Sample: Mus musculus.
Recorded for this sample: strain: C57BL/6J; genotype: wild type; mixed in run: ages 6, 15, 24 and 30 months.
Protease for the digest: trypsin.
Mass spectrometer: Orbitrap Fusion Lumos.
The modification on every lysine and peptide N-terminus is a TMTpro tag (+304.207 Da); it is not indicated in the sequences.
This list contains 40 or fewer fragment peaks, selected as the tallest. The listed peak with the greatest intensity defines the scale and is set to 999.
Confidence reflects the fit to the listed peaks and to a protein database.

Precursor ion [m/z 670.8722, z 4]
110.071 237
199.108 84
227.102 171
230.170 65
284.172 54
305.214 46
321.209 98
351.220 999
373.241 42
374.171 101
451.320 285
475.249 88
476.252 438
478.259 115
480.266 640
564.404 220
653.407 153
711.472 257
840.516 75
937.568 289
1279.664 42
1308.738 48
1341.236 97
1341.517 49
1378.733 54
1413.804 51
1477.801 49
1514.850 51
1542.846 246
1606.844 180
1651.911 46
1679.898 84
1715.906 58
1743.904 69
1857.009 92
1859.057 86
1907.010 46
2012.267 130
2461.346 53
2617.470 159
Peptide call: VSEARPSTM(ox)VVEHPEFLK
Confidence: secure, 99%
Modified residues: oxidation on M9; Formula: C107[13C]14H196N26[15N]4O35S; Monoisotopic mass: 2679.4551 Da; Precursor mass error: +1.7 ppm; Share of listed intensity explained: 38%; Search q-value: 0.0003; Order not fixed by the main ion series: V1-M9
Peak labels: imm(H) 110.071; cleaved tag 305.214; PEF internal 374.171; y1 451.320; y2 564.404; y3 711.472; y4 840.516; y5 937.568; b9 1279.664; b10 1378.733; b11-CH4SO 1413.804; b11 1477.801; b12-CH4SO 1542.846; b12 1606.844; b13-CH4SO 1679.898; a13 1715.906; b13 1743.904